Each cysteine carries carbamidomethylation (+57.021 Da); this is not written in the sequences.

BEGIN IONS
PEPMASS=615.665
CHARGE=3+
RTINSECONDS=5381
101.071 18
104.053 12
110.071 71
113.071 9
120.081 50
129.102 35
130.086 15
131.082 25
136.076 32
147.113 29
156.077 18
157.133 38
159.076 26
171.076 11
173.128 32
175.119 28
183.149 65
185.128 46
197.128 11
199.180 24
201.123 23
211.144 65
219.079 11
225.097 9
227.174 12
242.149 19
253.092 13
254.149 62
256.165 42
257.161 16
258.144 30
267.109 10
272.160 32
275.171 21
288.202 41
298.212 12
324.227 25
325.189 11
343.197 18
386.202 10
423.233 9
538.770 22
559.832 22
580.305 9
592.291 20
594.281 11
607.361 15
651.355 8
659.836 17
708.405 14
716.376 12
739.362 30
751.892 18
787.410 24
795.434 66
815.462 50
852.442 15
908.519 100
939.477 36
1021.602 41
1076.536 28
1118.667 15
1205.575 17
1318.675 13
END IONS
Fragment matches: imm Q at 101.071, imm H at 110.071, imm F at 120.081, y1-H2O at 129.102, y1-NH3 at 130.086, a2 at 131.082, y1 at 147.113, b2 at 159.076, b3-H2O at 254.149, LAA internal at 256.165, y2-H2O at 257.161, y2-NH3 at 258.144, b3 at 272.160, y2 at 275.171, AIL internal at 298.212, b4-H2O at 325.189, b4 at 343.197, y3-H2O at 386.202, y9²⁺ at 538.770, y5 at 592.291, y11²⁺ at 659.836, y12²⁺ at 716.376, y6 at 739.362, y13²⁺ at 751.892, y14²⁺ at 787.410, y7 at 852.442, y8 at 939.477, y9 at 1076.536, y10 at 1205.575
Peptide call: ASLAAILEHSLFSTEQK [99%]
Calculated mass: 1843.9680 Da
Matched intensity: 45%
Backbone bonds with an ion: 13 of 16
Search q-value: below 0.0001
Source protein: MORC family CW-type zinc finger protein 3 (MORC3, Q14149)
Organism: Homo sapiens
Observed mass: 1843.973 Da
Order not shown by the fragments: A1-S2, S13-E15
Probably co-isolated: IPILSTFLTAR, 2+, precursor 616.37. Ions: y1 at 175.119, b2 at 211.144, b3 at 324.227, y6 at 708.405, y7 at 795.434, y8 at 908.519, y9 at 1021.602

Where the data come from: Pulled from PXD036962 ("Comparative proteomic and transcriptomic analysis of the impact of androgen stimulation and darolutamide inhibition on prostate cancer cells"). Sampled organism(s): Homo sapiens. Sample conditions: strain: VCaP; material: prostate cancer cell line. Cleaved with trypsin. MS/MS on Q Exactive Plus, fragmentation by HCD.